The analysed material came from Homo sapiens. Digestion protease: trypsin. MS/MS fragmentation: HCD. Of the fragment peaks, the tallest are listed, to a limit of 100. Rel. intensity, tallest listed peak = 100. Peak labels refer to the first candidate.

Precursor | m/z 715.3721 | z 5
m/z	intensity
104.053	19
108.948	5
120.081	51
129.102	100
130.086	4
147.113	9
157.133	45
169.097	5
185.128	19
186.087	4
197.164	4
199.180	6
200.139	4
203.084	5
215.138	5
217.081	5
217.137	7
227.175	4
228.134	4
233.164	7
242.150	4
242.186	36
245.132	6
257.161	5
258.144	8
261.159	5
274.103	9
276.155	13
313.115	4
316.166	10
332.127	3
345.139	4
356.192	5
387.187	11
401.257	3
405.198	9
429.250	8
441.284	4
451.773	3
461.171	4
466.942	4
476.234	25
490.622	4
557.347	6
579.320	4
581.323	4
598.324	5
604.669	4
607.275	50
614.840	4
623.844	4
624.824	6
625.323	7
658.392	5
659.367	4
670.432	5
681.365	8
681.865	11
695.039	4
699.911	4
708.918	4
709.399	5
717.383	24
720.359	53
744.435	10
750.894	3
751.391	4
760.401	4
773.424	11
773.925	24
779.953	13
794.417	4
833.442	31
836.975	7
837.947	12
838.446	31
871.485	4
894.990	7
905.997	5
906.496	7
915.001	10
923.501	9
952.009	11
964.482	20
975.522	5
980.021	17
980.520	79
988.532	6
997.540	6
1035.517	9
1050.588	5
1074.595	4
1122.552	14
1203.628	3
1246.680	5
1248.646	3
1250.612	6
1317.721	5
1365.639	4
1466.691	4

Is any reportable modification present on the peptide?
Modifications to report: none.

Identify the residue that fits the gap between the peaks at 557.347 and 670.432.
Spacing 113.085 -> leucine or isoleucine (L/I), residue mass 113.084.

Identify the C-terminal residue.
Lysine, K.

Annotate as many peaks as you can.
* 147.113 = y1 +K
* 276.155 = y2 +E
* 405.198 = y3 +E
* 476.234 = y4 +A
* 607.275 = y5 +M
* 720.359 = y6 +I
* 833.442 = y7 +L
* 964.482 = y8 +M
* 1035.517 = y9 +A
* 1122.552 = y10 +S
* 1250.612 = y12 +GA
* 1365.639 = y13 +D
* 1466.691 = y14 +T
* 242.186 = b2 +LK
* 557.347 = b5 +PAF
* 670.432 = b6 +I
* 658.392 = b12(2+)
* 708.918 = b13(2+) +T
* 744.435 = b14(2+) +A
* 779.953 = b15(2+) +A
* 836.975 = b16(2+) +N
* 997.540 = b19(2+) +SSF
* 129.102 = y1-H2O
* 130.086 = y1-NH3
* 258.144 = y2-H2O
* 387.187 = y3-H2O
* 699.911 = b13-H2O(2+)
* 871.485 = b17-H2O(2+)
* 915.001 = b18-H2O(2+)
* 988.532 = b19-H2O(2+)
* 169.097 = internal PA
* 186.087 = internal AN
* 199.180 = internal LI-CO
* 203.084 = internal AM
* 215.138 = internal LT
* 217.081 = internal TD
* 217.137 = internal ML-CO
* 227.175 = internal LI
* 233.164 = internal FI-CO
* 245.132 = internal ML
* 261.159 = internal FI
* 274.103 = internal TDG
* 316.166 = internal PAF
* 332.127 = internal MAE
* 345.139 = internal TDGA
* 429.250 = internal PAFI
* 461.171 = internal MAEE
* 104.053 = M immonium
* 120.081 = F immonium

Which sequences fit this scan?
  LKPAFIKPYGTVTAANSSFLTDGASAMLIMAEEK (confidence 0.99)

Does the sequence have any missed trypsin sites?
No missed cleavages.

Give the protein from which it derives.
Trifunctional enzyme subunit beta, mitochondrial (HADHB, P55084), residues 292 to 325.